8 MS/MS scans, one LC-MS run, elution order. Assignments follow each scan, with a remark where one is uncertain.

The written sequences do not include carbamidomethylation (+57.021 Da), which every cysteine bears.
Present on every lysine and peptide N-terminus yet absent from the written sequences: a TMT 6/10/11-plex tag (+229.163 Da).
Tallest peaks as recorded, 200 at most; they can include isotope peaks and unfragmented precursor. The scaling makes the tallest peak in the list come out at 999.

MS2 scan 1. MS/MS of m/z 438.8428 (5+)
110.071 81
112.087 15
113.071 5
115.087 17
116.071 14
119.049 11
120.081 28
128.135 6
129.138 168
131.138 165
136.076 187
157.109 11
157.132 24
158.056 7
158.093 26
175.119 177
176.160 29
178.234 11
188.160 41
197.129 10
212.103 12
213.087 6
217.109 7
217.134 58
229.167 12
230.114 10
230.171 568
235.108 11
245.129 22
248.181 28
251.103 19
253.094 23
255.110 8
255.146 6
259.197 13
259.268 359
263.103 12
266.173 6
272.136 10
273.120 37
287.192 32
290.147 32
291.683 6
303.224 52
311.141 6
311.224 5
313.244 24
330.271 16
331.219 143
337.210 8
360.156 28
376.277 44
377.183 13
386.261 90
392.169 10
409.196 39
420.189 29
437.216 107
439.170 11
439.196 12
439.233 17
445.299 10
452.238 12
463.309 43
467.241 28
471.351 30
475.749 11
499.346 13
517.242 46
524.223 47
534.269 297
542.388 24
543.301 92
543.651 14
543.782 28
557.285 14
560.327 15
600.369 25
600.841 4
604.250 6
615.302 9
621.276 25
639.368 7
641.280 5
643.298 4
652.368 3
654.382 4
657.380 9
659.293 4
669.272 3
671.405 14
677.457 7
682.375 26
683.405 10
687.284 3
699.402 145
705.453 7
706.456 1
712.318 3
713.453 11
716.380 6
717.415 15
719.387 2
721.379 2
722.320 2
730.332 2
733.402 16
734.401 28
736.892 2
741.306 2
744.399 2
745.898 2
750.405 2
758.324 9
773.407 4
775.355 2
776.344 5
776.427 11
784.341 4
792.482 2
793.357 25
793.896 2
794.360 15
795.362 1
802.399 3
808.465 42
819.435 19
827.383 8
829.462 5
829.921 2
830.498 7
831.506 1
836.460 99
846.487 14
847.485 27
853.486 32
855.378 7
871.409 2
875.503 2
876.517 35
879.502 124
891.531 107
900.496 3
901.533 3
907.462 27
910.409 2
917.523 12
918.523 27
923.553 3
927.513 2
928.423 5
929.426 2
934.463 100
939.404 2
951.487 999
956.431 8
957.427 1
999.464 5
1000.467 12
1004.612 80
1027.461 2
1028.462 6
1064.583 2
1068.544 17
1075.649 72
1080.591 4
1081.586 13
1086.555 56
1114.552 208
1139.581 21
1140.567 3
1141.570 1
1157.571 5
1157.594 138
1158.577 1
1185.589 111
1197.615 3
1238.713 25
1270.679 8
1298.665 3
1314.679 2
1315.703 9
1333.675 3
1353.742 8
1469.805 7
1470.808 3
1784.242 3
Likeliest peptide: TPN[Deamidated]RHDYALKPFDR with an M+1 precursor (strong)
Calculated mass: 2188.1795 Da | Bonds covered: 12 of 13 | Taxon: Bacillus subtilis
Matched peaks:
951.487: b6
230.171: intact tag
534.269: y4
1114.552: b7
136.076: imm Y
175.119: y1
129.138: reporter
131.138: reporter
699.402: b4
331.219: b1
1157.594: a8
1185.589: b8
891.531: y5
437.216: y3
934.463: b6-NH3
836.460: b5
543.301: b3
110.071: imm H
1004.612: y6
1075.649: y7
217.134: internal PF-CO
1086.555: a7
303.224: a1
524.223: internal N[Deamidated]RHD
517.242: y4-NH3
808.465: a5
409.196: internal N[Deamidated]RH
273.120: y2-NH3
290.147: y2
471.351: internal LK
420.189: y3-NH3
467.241: b6-H2O^2
360.156: internal PFD
120.081: imm F
158.093: y1-NH3
682.375: b4-NH3
621.276: internal PN[Deamidated]RHD
1238.713: y8
542.388: internal ALK
253.094: internal HD
245.129: internal PF
819.435: b5-NH3
717.415: internal KPFD
112.087: imm R-NH3
671.405: a4
263.103: internal FD
157.109: y1-H2O
235.108: internal YA
272.136: y2-H2O
1353.742: y9
1270.679: a9
705.453: internal YALK
213.087: internal PN[Deamidated]
128.135: reporter
784.341: internal PN[Deamidated]RHDY
1298.665: b9
745.898: y10^2
736.892: y10-H2O^2
706.456: internal YALK isotope

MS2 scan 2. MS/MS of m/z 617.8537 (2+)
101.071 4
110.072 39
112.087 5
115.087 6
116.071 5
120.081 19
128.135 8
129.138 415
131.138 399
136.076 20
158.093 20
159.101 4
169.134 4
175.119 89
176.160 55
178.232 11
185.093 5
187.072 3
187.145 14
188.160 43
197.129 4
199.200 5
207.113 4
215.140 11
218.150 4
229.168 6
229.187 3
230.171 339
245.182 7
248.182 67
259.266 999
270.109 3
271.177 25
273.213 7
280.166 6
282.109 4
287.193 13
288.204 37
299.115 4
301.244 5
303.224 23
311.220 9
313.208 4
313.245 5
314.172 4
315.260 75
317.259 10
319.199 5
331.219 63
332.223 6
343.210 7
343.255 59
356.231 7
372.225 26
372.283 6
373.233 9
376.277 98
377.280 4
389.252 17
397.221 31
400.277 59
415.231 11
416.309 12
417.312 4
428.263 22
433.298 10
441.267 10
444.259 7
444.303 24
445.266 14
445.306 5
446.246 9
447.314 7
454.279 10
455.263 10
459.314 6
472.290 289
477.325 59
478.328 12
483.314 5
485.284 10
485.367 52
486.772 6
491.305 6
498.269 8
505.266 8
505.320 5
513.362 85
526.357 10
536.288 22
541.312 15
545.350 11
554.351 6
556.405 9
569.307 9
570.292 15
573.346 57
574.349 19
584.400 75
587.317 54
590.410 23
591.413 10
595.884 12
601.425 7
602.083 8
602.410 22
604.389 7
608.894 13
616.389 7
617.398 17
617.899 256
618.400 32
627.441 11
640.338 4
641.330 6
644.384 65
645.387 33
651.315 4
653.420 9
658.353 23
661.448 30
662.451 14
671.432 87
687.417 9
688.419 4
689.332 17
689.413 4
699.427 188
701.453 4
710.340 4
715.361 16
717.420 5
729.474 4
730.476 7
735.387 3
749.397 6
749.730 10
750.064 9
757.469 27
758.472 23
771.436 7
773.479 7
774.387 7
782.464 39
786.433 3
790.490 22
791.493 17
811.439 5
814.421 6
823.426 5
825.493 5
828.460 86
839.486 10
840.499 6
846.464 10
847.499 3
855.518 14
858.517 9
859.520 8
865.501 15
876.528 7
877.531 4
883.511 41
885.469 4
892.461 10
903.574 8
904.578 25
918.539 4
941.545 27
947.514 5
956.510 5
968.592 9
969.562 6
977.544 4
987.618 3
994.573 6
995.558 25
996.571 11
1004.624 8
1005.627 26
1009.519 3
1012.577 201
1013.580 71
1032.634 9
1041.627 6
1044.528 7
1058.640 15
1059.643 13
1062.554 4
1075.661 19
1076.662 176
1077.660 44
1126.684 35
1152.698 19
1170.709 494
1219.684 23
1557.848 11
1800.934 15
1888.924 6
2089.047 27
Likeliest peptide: IGIAN[Deamidated]M[Oxidation]TIR (very strong)
Calculated mass: 1233.6954 Da | Bonds covered: 8 of 8 | Taxon: Bacillus subtilis
Matched peaks:
129.138: reporter
131.138: reporter
230.171: intact tag
472.290: y4-CH4SO
699.427: b5
175.119: y1
671.432: a5
828.460: y8-CH4SO
513.362: b3
315.260: a1
584.400: b4
343.255: b1
400.277: b2
587.317: y5-CH4SO
485.367: a3
883.511: b7-CH4SO
782.464: b6-CH4SO
288.204: y2
372.225: y3-NH3
271.177: y2-NH3
658.353: y6-CH4SO
536.288: y4
158.093: y1-NH3
389.252: y3
846.464: b6
892.461: y8
556.405: a4
373.233: y3-NH3 isotope
128.135: reporter
771.436: y7-CH4SO
372.283: a2
112.087: imm R-NH3
947.514: b7
651.315: y5

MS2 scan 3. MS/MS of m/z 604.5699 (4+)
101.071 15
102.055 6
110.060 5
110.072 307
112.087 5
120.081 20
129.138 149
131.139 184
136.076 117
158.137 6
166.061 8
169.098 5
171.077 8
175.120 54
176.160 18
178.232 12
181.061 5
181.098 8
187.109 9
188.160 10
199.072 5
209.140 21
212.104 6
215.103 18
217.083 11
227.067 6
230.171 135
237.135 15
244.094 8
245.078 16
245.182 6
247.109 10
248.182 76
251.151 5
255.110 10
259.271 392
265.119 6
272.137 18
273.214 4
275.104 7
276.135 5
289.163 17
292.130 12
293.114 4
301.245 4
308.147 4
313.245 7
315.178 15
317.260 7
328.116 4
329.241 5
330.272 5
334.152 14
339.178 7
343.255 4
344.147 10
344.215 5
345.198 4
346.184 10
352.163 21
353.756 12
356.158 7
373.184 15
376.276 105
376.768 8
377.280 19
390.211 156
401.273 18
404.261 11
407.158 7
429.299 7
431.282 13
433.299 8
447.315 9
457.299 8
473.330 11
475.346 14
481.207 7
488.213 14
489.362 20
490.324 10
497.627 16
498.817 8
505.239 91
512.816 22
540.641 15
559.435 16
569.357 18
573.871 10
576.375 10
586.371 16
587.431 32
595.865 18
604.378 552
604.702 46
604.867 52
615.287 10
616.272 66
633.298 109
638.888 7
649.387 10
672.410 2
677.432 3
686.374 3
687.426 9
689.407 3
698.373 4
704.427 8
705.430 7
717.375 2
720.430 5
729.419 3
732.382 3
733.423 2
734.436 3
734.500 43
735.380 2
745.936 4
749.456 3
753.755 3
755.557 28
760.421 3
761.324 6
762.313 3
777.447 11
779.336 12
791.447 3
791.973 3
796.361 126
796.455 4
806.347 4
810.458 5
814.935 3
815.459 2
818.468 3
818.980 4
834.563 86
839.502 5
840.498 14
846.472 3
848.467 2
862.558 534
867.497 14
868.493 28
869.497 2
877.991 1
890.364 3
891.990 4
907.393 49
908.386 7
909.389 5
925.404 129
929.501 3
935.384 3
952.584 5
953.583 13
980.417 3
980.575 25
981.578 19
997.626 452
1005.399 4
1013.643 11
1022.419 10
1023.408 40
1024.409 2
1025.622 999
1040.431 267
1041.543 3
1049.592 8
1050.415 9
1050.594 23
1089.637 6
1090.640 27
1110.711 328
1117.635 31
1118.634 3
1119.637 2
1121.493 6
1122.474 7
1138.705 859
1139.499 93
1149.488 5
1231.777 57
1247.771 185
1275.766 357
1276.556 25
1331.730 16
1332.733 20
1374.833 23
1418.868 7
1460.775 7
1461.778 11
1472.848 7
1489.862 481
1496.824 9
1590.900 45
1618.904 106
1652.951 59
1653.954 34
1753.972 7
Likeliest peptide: KFQYIHVDEYQDTNR with an M+1 precursor (very strong)
Calculated mass: 2413.2432 Da | Bonds covered: 14 of 14 | Taxon: Bacillus subtilis
Matched peaks:
1025.622: b4
1138.705: b5
862.558: b3
1489.862: b8
997.626: a4
1275.766: b6
1110.711: a5
110.072: imm H
1040.431: y8
1247.771: a6
131.139: reporter
390.211: y3
129.138: reporter
230.171: intact tag
925.404: y7
796.361: y6
136.076: imm Y
633.298: y5
1618.904: b9
1139.499: y9
505.239: y4
834.563: a3
616.272: y5-NH3
175.120: y1
907.393: y7-H2O
1590.900: a9
734.500: b2
1023.408: y8-NH3
587.431: b1
1276.556: y10
1374.833: b7
209.140: internal HV-CO
352.163: internal HVD
120.081: imm F
272.137: y2-NH3
215.103: internal VD
289.163: y2
559.435: a1
245.078: internal DE
237.135: internal HV
101.071: imm Q
373.184: y3-NH3
488.213: y4-NH3
779.336: y6-NH3
292.130: internal QY
217.083: internal DT
615.287: y5-H2O
1022.419: y8-H2O
344.147: internal VDE
187.109: internal VD-CO
244.094: internal QD
275.104: internal EY-H2O
1122.474: y9-NH3
407.158: internal YQD
481.207: internal HVDE
1121.493: y9-H2O
102.055: imm E
265.119: internal EY-CO
227.067: internal DE-H2O
199.072: internal DT-H2O
276.135: internal FQ
112.087: imm R-NH3
251.151: internal IH
293.114: internal EY
308.147: y5-H2O^2
1024.409: y8-NH3 isotope

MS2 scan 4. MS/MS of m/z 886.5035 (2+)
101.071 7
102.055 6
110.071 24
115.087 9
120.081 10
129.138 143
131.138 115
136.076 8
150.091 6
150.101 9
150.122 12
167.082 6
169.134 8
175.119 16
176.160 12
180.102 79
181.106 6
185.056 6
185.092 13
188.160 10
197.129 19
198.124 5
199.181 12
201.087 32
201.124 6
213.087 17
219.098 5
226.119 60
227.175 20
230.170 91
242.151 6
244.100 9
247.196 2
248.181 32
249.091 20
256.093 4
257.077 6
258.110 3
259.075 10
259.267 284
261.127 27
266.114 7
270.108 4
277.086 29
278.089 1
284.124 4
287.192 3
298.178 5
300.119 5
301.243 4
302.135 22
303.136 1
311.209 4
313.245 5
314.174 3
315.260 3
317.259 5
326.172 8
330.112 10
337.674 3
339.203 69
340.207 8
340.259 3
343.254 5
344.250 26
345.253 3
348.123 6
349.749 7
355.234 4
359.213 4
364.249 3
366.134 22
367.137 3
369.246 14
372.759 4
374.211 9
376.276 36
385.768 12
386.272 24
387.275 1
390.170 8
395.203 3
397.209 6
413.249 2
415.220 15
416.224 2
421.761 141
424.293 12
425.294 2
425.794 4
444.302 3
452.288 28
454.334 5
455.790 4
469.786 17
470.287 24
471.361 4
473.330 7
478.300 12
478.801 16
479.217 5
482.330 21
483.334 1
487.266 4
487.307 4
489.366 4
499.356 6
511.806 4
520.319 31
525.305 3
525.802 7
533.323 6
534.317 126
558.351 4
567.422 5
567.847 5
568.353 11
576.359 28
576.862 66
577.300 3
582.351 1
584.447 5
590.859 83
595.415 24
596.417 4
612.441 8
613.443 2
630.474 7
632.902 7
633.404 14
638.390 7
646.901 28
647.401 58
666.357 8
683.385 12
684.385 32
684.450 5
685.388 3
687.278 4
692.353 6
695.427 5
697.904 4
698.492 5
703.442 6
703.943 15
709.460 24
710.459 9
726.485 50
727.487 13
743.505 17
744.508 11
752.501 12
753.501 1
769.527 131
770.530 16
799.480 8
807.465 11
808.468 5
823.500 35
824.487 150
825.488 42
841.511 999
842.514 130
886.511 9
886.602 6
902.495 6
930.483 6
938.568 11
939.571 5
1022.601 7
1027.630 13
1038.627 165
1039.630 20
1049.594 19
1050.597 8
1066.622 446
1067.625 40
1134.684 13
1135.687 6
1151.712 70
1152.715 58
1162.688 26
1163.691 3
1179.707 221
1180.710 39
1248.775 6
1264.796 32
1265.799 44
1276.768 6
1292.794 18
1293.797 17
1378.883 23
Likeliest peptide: RLLNDPQLILM[Oxidation]EA with an M+1 precursor (very strong)
Calculated mass: 1769.9912 Da | Bonds covered: 11 of 12 | Taxon: Bacillus subtilis
Matched peaks:
841.511: b5
1066.622: b7
1179.707: b8
1038.627: a7
824.487: b5-NH3
129.138: reporter
842.514: b5 isotope
131.138: reporter
230.170: intact tag
1151.712: a8
339.203: internal PQL
226.119: internal PQ
647.401: b9^2 isotope
1152.715: a8 isotope
726.485: b4
1265.799: a9 isotope
825.488: b5-NH3 isotope
1067.625: b7 isotope
1180.710: b8 isotope
823.500: b5-H2O
1264.796: a9
201.087: y2-H2O
277.086: internal M[Oxidation]E
452.288: internal PQLI
646.901: b9^2
261.127: internal LM[Oxidation]
1162.688: b8-NH3
470.287: b6^2 isotope
709.460: b4-NH3
595.415: b3-NH3
386.272: b1
366.134: y3
302.135: y3-CH4SO
482.330: b2-NH3
1039.630: a7 isotope
249.091: internal M[Oxidation]E-CO
227.175: internal LL
1049.594: b7-NH3
1292.794: b9
213.087: internal DP
1293.797: b9 isotope
469.786: b6^2
703.943: b10^2 isotope
415.220: y4-CH4SO
727.487: b4 isotope
185.092: internal DP-CO
199.181: internal LL-CO
938.568: b6
259.075: internal M[Oxidation]E-H2O
710.459: b4-NH3 isotope
374.211: internal ILM[Oxidation]
612.441: b3
1050.597: b7-NH3 isotope
340.207: internal PQL isotope
390.170: internal LM[Oxidation]E
525.802: b7-NH3^2 isotope
638.390: b9-NH3^2
101.071: imm Q
703.442: b10^2
348.123: y3-H2O
499.356: b2
242.151: internal QL
102.055: imm E
584.447: a3
939.571: b6 isotope
479.217: y4
698.492: a4
219.098: y2
198.124: internal PQ-CO
471.361: a2
355.234: internal QLI
596.417: b3-NH3 isotope
340.259: internal LIL
525.305: b7-NH3^2
1163.691: b8-NH3 isotope
367.137: y3 isotope
613.443: b3 isotope
416.224: y4-CH4SO isotope
483.334: b2-NH3 isotope
278.089: internal M[Oxidation]E isotope
387.275: b1 isotope
303.136: y3-CH4SO isotope

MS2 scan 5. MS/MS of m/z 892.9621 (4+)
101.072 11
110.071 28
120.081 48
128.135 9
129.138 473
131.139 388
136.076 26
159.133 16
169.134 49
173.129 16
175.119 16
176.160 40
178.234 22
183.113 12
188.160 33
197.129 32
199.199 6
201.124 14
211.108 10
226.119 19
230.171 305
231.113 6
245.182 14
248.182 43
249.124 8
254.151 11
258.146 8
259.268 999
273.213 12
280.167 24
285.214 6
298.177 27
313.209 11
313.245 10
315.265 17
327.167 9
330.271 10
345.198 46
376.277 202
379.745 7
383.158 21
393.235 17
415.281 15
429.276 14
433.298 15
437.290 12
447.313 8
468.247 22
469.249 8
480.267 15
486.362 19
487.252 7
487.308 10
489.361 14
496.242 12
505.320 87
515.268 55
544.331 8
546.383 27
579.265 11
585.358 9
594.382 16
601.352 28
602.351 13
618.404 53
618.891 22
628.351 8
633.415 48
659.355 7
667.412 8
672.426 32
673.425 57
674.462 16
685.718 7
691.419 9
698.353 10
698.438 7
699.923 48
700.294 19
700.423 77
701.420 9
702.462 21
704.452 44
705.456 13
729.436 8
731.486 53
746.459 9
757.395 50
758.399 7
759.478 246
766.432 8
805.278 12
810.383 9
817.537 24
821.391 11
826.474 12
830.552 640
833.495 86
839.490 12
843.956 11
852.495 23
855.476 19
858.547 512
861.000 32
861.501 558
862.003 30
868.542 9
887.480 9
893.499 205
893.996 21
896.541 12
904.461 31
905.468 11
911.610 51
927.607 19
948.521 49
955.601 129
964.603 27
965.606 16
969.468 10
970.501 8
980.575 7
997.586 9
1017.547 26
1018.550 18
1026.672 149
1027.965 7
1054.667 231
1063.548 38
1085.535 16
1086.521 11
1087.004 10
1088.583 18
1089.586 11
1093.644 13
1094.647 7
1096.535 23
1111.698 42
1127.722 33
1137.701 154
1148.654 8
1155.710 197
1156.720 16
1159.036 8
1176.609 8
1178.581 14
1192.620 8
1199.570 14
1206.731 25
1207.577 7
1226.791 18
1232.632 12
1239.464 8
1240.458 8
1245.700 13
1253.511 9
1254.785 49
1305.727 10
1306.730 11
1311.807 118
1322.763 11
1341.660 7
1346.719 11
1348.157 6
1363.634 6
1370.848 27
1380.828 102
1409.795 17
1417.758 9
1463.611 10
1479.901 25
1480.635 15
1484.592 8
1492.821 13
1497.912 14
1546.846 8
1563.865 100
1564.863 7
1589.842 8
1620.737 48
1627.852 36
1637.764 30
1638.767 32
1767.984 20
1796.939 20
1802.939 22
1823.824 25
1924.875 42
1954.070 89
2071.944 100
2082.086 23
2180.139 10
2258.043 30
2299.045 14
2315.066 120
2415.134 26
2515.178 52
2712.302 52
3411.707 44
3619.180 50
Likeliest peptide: DKGVPVTVGSVFTADQFYNDDSQIEK and a sodium ion in place of a proton (+21.982 Da), position not fixed by the fragments (strong)
Taxon: Bacillus subtilis
Matched peaks:
830.552: a4
858.547: b4
129.138: reporter
131.139: reporter
230.171: intact tag
759.478: b3
1054.667: b6
376.277: y1
1155.710: b7
1137.701: b7-H2O
1026.672: a6
955.601: b5
2315.066: y18
1311.807: b9
1380.828: b10-H2O
2071.944: y15
505.320: y2
833.495: y5
700.423: b10^2 isotope
618.404: y3
731.486: a3
2515.178: y20
948.521: y6
1254.785: b8
699.923: b10^2
120.081: imm F
1620.737: y11-NH3
345.198: b1
1924.875: y14
1127.722: a7
1638.767: y11 isotope
1637.764: y11
2258.043: y17
298.177: internal PVT
136.076: imm Y
1823.824: y13
1479.901: b11-H2O
280.167: internal PVT-H2O
618.891: b8-H2O^2
702.462: b2
927.607: a5
1226.791: a8
674.462: a2
1085.535: y7
1156.720: b7 isotope
1199.570: y8
1497.912: b11
101.072: imm Q
254.151: internal GVP
487.308: y2-H2O
128.135: reporter
746.459: y4
810.383: y11-H2O^2
258.146: internal TVG
729.436: y4-NH3
1027.965: y15-NH3^2
1207.577: y19^2

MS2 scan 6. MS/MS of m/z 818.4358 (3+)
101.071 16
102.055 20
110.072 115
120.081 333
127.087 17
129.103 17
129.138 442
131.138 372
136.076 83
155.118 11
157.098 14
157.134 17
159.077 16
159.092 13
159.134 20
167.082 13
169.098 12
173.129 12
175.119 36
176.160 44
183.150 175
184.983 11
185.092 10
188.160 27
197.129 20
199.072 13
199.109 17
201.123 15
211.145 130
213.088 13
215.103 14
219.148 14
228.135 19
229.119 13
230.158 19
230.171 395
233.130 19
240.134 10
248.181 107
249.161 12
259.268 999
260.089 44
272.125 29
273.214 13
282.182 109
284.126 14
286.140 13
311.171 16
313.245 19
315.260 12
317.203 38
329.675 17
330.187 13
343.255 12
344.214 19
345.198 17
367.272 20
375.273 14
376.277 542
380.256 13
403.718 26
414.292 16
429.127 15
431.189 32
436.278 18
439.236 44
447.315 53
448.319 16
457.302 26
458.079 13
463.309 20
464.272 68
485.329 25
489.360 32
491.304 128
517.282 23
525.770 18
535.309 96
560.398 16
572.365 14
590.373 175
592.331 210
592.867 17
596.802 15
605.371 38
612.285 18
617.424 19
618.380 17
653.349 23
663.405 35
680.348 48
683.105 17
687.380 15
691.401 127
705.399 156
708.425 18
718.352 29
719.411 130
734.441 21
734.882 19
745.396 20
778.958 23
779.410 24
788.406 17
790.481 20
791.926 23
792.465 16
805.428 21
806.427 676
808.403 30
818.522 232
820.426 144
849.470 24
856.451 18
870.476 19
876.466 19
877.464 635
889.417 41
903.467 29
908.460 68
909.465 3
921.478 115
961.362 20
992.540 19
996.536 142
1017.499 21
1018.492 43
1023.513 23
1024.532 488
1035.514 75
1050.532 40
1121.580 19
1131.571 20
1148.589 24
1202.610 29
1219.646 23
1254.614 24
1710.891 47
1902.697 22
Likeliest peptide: SFAGVDAFPIALNTN[Deamidated]DVDK (very strong)
Calculated mass: 2452.2892 Da | Bonds covered: 17 of 18 | Taxon: Bacillus subtilis
Matched peaks:
806.427: b6
877.464: b7
376.277: y1
1024.532: b8
129.138: reporter
230.171: intact tag
131.138: reporter
120.081: imm F
592.331: b4
590.373: y3
183.150: internal PI-CO
705.399: y4
820.426: y5
996.536: a8
211.145: internal PI
491.304: y2
691.401: b5
921.478: y6
282.182: internal PIA
535.309: b3
1035.514: y7
464.272: b2
1018.492: y7-NH3
317.203: b1
663.405: a5
272.125: internal GVD
903.467: y6-H2O
1202.610: y9-NH3
849.470: a7
1219.646: y9
1017.499: y7-H2O
1131.571: y8-NH3
1121.580: b9
228.135: internal LN
436.278: a2
129.103: internal GV-CO
157.098: internal GV
572.365: y3-H2O
215.103: internal VD
286.140: internal VDA

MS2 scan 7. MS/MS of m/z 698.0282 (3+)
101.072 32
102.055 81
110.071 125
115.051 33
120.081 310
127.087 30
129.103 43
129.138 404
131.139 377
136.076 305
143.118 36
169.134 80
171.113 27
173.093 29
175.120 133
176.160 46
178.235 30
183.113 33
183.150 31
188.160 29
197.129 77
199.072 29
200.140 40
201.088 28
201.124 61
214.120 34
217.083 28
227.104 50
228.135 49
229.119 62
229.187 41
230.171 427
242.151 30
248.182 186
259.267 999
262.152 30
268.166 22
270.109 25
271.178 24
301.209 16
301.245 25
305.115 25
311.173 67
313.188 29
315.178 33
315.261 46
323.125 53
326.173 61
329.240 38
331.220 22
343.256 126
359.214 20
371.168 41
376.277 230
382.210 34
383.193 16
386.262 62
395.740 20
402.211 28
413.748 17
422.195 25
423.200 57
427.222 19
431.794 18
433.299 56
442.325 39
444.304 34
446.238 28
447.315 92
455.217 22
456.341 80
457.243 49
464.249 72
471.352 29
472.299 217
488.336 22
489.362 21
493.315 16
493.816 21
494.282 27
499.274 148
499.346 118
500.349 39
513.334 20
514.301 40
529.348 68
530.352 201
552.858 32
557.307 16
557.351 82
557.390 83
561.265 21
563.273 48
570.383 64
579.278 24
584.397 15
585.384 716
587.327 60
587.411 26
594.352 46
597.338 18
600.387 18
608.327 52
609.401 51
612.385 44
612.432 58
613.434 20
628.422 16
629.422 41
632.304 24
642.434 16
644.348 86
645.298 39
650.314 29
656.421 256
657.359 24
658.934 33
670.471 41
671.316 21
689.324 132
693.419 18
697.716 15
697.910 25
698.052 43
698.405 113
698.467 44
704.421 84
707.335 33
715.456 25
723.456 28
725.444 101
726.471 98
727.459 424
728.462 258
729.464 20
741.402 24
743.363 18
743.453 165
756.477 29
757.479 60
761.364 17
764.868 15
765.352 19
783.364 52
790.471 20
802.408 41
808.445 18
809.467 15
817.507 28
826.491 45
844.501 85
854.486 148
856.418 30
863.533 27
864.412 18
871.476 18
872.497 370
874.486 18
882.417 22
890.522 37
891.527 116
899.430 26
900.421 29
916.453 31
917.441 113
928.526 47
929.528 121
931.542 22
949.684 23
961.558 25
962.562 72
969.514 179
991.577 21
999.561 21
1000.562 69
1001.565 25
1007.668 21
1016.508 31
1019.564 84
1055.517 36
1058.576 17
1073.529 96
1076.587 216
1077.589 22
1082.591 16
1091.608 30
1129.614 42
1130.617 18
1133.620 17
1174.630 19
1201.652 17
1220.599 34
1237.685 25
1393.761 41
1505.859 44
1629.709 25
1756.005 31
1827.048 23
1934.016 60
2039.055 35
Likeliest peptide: LEIASEFGVN[Ammonia-loss]LGADTTSR (moderate)
Matched peaks:
585.384: b3
230.171: intact tag
129.138: reporter
131.139: reporter
872.497: b6
120.081: imm F
656.421: b4
472.299: b2
1076.587: b8
743.453: b5
854.486: b6-H2O
175.120: y1
689.324: y7-H2O
343.256: b1
917.441: y9
725.444: b5-H2O
1073.529: y11
844.501: a6
1019.564: b7
557.390: a3
102.055: imm E
464.249: y4
315.261: a1
802.408: y8-H2O
1055.517: y11-H2O
444.304: a2
1220.599: y12
707.335: y7
1016.508: y10
262.152: y2
242.151: internal LGA
650.314: y6
446.238: y4-H2O
899.430: y9-H2O
715.456: a5
632.304: y6-H2O
579.278: y5
1077.589: b8 isotope
561.265: y5-H2O
991.577: a7
1058.576: b8-H2O
628.422: a4

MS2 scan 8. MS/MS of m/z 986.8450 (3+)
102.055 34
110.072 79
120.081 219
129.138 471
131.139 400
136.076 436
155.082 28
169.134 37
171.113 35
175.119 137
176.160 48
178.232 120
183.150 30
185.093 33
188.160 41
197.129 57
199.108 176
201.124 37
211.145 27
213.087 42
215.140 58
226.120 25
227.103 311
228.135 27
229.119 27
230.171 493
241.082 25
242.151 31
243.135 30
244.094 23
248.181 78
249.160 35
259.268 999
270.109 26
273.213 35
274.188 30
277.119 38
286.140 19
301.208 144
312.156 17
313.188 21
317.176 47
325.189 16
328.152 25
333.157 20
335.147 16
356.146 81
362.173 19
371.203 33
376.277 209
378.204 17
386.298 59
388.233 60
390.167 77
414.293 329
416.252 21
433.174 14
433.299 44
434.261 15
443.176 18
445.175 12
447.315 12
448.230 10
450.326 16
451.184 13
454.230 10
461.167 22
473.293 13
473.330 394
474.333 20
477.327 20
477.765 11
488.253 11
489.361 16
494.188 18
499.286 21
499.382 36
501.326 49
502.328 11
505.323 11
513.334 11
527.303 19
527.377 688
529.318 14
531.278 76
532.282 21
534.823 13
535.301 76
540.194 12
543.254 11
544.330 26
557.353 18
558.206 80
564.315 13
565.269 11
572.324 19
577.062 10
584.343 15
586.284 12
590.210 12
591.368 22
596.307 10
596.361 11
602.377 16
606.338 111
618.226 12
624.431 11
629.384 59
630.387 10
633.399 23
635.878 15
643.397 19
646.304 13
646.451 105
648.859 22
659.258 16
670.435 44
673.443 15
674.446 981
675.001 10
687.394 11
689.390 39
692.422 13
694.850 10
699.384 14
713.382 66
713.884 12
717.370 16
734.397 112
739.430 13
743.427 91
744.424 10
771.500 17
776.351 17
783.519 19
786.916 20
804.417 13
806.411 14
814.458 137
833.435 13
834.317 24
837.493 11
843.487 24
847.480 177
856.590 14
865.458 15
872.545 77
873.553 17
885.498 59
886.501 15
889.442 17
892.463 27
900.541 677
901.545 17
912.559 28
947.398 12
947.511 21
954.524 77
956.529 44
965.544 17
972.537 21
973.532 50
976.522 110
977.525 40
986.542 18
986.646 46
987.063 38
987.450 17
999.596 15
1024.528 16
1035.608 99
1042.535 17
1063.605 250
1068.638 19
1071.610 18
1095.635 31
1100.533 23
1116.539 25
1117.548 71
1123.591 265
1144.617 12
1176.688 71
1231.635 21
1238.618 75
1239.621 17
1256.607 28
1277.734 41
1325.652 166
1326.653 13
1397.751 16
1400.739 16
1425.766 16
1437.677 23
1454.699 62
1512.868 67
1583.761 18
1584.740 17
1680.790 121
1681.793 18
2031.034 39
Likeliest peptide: AILFPEYITPEESDFELQAFNVR with an M+1 precursor (very strong)
Calculated mass: 2956.5061 Da | Bonds covered: 21 of 22 | Taxon: Bacillus subtilis
Matched peaks:
674.446: b4
527.377: b3
900.541: b6
230.171: intact tag
129.138: reporter
136.076: imm Y
131.139: reporter
414.293: b2
227.103: internal PE
1123.591: y9
1063.605: b7
120.081: imm F
847.480: y7
199.108: internal TP
1325.652: y11
301.208: b1
175.119: y1
1680.790: y14
734.397: y6
606.338: y5
976.522: y8
646.451: a4
1035.608: a7
356.146: internal PEE
558.206: internal PEESD
872.545: a6
390.167: internal PEY
535.301: y4
1238.618: y10
1176.688: b8
1454.699: y12
388.233: y3
386.298: a2
215.140: internal IT
197.129: internal IT-H2O
1277.734: b9
977.525: y8 isotope
277.119: internal FE
499.382: a3
171.113: internal TP-CO
273.213: a1
102.055: imm E
371.203: y3-NH3
242.151: internal LQ
274.188: y2
243.135: internal EL
328.152: internal TPE
1437.677: y12-NH3
313.188: internal LQA
333.157: internal AFN
443.176: internal PEES
1681.793: y14 isotope
378.204: internal YIT
771.500: b5
1239.621: y10 isotope
901.545: b6 isotope
873.553: a6 isotope
717.370: y6-NH3
1326.653: y11 isotope

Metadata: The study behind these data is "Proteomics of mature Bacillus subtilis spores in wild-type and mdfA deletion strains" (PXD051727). Sample: Bacillus subtilis PY79. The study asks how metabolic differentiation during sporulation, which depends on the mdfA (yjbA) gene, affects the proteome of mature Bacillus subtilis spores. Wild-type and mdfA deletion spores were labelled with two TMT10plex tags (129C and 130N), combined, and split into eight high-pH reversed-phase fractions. Recorded for this sample: strain: PY79; material: mature spores; extract: high pH reversed-phase peptide fraction; fraction: 4. Digestion was done with trypsin. Instrument: Orbitrap Fusion.